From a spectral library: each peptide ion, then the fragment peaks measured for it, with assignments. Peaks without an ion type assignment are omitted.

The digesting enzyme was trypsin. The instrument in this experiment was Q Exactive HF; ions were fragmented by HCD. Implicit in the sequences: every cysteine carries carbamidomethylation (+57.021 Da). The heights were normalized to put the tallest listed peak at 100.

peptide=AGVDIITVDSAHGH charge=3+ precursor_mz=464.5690
[
- {101.072, 22} "a2"
- {110.072, 45} "imm. H"
- {129.066, 39} "b2"
- {156.077, 38} "y1"
- {195.088, 20} "y2-H2O"
- {200.139, 12} "a3"
- {213.099, 52} "y2"
- {228.134, 23} "b3"
- {254.616, 8} "y5++"
- {272.125, 52} "internal GVD"
- {328.190, 11} "internal VDI"
- {343.162, 37} "b4"
- {350.156, 54} "y3"
- {361.664, 10} "y7++"
- {385.209, 12} "internal GVDI"
- {411.163, 13} "internal DSAH"
- {412.188, 10} "y8++"
- {421.195, 9} "y4"
- {428.249, 10} "a5"
- {456.246, 12} "b5"
- {468.729, 14} "y9++"
- {508.226, 38} "y5"
- {605.242, 9} "y6-H2O"
- {623.254, 83} "y6"
- {722.320, 57} "y7"
- {805.360, 13} "y8-H2O"
- {823.367, 100} "y8"
- {936.456, 35} "y9"
]
Posterior probability: 99%

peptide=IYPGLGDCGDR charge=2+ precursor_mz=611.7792
[
- {127.086, 9} "internal PG-CO"
- {136.076, 75} "imm. Y"
- {155.081, 53} "internal PG"
- {175.119, 23} "y1"
- {249.159, 51} "a2"
- {268.166, 10} "internal PGL"
- {277.152, 7} "b2"
- {440.212, 7} "internal PGLGD"
- {473.705, 100} "y9++"
- {507.197, 25} "y4"
- {622.226, 8} "y5"
- {679.242, 43} "y6"
- {792.328, 24} "y7"
- {849.348, 57} "y8"
- {946.401, 69} "y9"
]
Posterior probability: 99%

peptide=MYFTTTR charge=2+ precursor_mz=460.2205
[
- {104.053, 51} "imm. M"
- {112.087, 3} "imm. R-NH3"
- {120.081, 21} "imm. F"
- {136.076, 46} "imm. Y"
- {158.092, 4} "y1-NH3"
- {175.106, 2} "internal TT-CO"
- {175.119, 19} "y1"
- {185.092, 3} "internal TT-H2O"
- {203.102, 4} "internal TT"
- {221.128, 2} "internal FT-CO"
- {231.112, 2} "internal FT-H2O"
- {249.122, 3} "internal FT"
- {259.140, 7} "y2-NH3"
- {267.116, 100} "a2"
- {276.165, 3} "y2"
- {283.146, 5} "internal YF-CO"
- {295.111, 12} "b2"
- {311.141, 3} "internal YF"
- {360.189, 4} "y3-NH3"
- {377.214, 8} "y3"
- {478.262, 29} "y4"
- {607.316, 6} "y5-H2O"
- {608.307, 3} "y5-NH3"
- {625.330, 90} "y5"
- {770.383, 2} "y6-H2O"
- {771.371, 2} "y6-NH3"
- {788.392, 33} "y6"
]
Posterior probability: 99%